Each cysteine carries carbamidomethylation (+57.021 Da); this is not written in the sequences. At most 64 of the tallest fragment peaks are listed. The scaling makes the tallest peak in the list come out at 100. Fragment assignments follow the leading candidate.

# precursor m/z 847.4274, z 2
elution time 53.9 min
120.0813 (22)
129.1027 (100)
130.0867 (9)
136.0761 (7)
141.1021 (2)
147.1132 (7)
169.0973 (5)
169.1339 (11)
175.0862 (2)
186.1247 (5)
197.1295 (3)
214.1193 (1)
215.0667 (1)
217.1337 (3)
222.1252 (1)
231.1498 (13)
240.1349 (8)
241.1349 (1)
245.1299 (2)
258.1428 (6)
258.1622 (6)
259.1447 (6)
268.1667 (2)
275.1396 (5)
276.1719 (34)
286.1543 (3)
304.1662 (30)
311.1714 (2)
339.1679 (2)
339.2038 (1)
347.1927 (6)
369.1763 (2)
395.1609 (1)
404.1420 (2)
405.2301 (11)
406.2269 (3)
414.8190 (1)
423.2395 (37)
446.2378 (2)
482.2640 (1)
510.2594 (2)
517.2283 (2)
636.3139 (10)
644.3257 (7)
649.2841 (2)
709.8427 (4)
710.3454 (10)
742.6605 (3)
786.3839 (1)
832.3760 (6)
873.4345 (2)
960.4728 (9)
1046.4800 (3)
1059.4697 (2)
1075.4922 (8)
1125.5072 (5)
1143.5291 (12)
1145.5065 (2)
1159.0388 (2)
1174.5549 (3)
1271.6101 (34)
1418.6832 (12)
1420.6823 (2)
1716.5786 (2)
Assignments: y1 147.1132, y3 347.1927, y4 510.2594, y7 873.4345, y8 960.4728, y9 1075.4922, y10 1174.5549, y11 1271.6101, y11^2 636.3139, b2 276.1719, b3 423.2395, b12 1418.6832, b12^2 709.8427, y1-H2O 129.1027, y1-NH3 130.0867, y2-H2O 258.1428, b2-H2O 258.1622, b2-NH3 259.1447, b3-H2O 405.2301, int PV-CO 169.1339, int PV 197.1295, int FP-CO 217.1337, int FP 245.1299, int PVDSVE(na) 649.2841, imm(F) 120.0813, imm(Y) 136.0761
Peptide: FKFPVDSVELYAEK + a sodium ion in place of a proton (+21.982 Da) (site open), probability 0.90
Measured neutral mass: 1692.840 Da

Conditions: Sample organism: Arabidopsis thaliana. Anti-FLAG immunoprecipitation from three-day-old seedlings; elution in SDS buffer, Coomassie gel, in-gel DTT reduction, iodoacetamide alkylation, trypsin digestion, acetonitrile peptide extraction; nanoLC-MS/MS on Q Exactive. Sample details: material: seedlings, 3 days old; strain: Col-0; genotype: pACTIN2::FLAG-eL18y transgenic; extract: anti-FLAG immunoprecipitate; method: in-gel digest, nanoLC-MS/MS Q Exactive. The peptides come from proteins digested with trypsin. The spectra were recorded with HCD fragmentation.